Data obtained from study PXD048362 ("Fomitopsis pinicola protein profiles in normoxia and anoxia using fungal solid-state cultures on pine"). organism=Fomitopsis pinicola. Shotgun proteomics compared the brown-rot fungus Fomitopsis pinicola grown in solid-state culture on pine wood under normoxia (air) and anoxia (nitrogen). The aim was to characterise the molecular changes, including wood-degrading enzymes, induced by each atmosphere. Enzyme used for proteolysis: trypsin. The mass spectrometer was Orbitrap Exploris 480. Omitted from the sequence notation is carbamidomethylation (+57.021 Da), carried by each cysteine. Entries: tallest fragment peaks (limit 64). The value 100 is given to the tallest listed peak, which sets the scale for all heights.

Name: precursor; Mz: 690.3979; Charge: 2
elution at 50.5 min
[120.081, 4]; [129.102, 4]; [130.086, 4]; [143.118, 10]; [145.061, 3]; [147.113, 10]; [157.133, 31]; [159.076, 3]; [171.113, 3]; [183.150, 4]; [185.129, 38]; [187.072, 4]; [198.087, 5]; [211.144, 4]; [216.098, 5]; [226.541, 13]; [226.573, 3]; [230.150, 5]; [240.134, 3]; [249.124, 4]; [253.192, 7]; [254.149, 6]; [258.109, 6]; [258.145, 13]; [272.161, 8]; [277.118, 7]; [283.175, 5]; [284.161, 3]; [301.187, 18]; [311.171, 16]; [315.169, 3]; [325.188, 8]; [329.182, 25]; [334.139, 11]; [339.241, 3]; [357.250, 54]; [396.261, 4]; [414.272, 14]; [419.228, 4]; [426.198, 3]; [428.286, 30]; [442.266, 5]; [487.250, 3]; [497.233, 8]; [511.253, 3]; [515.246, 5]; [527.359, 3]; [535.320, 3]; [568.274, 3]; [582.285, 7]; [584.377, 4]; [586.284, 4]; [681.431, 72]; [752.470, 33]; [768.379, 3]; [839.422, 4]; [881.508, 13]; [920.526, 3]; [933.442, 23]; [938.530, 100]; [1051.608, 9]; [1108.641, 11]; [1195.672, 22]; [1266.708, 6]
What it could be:
1. IASGIGEAPGVAPLK | very high, 99%
Formula: C62H106N16O19; Theoretical neutral mass: 1378.7820 Da; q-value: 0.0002; Protein: Catalase (FOMPIDRAFT_1147363, S8E811); Protein positions: 482-496; Neutral mass: 1378.781 Da
Labelled peaks:
147.113,y1+
357.250,y3+
428.286,y4+
527.359,y5+
584.377,y6+
681.431,y7+
752.470,y8+
881.508,y9+
938.530,y10+
1051.608,y11+
1108.641,y12+
1195.672,y13+
1266.708,y14+
185.129,b2+
272.161,b3+
329.182,b4+
442.266,b5+
129.102,y1-H2O+
130.086,y1-NH3+
339.241,y3-H2O+
920.526,y10-H2O+
254.149,b3-H2O+
311.171,b4-H2O+
157.133,a2+
301.187,a4+
414.272,a5+
143.118,int GI-CO
145.061,int SG
159.076,int AS
171.113,int GI
183.150,int PL-CO
187.072,int GE
198.087,int ASG-H2O
211.144,int PL
216.098,int ASG
240.134,int SGI-H2O
258.109,int GEA
258.145,int SGI
315.169,int SGIG
325.188,int APGV
535.320,int PGVAPL